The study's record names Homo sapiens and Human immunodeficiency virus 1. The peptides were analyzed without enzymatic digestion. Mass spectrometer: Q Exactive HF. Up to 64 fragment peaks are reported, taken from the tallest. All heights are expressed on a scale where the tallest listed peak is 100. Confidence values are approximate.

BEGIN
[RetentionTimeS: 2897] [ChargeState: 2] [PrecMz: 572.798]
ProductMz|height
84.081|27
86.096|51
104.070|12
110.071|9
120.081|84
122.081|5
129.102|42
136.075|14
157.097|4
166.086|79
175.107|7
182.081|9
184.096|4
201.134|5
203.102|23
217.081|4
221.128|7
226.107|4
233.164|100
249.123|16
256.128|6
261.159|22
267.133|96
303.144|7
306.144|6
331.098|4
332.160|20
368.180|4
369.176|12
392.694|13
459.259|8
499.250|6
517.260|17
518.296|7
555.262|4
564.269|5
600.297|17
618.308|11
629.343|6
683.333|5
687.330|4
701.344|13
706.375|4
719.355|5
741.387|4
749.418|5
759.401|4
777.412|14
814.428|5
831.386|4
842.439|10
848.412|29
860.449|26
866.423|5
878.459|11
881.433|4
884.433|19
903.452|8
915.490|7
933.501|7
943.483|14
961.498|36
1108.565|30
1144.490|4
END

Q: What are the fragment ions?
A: 84.081: immonium K-NH3, 86.096: immonium L/I, 120.081: immonium F, 166.086: y1, 175.107: TT-CO internal, 203.102: TT internal, 217.081: ES internal, 233.164: a2, 249.123: y2-H2O, 261.159: b2, 267.133: y2, 368.180: y3, 518.296: b4, 706.375: b6, 749.418: a7, 759.401: b7-H2O, 777.412: b7, 860.449: b8-H2O, 866.423: y8-H2O, 878.459: b8, 884.433: y8, 961.498: b9-H2O

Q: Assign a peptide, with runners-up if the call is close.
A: FIKESTATTF [0.99]

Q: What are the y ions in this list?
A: y1, y2, y3 and y8.